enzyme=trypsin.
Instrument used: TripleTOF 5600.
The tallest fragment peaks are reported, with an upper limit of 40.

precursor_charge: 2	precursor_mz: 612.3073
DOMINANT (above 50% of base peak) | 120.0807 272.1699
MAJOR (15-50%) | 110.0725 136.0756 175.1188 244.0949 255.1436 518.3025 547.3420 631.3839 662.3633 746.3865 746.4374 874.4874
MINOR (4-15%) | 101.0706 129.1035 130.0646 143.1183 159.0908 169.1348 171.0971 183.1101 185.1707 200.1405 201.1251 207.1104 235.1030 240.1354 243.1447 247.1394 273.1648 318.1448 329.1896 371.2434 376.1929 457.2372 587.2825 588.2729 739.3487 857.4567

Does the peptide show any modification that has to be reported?
The answer is no.

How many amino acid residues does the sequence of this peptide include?
It has 10 residues.

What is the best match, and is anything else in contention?
  DSFQDLFVPR - 0.99

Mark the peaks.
[(120.0807, "F immonium"), (272.1699, "y2"), (255.1436, "y2-NH3"), (874.4874, "y7"), (518.3025, "y4"), (631.3839, "y5"), (175.1188, "y1"), (371.2434, "y3"), (857.4567, "y7-NH3"), (101.0706, "Q immonium")]

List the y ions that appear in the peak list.
y1, y2, y3, y4, y5 and y7.

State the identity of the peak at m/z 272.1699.
The peak at m/z 272.1699 comes from y2, that is, the last 2 residues (PR), charge 1+.

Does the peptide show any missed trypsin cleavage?
No.

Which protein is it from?
Lipase member H (LIPI, A0A5F9CSC5), residues 31 to 40.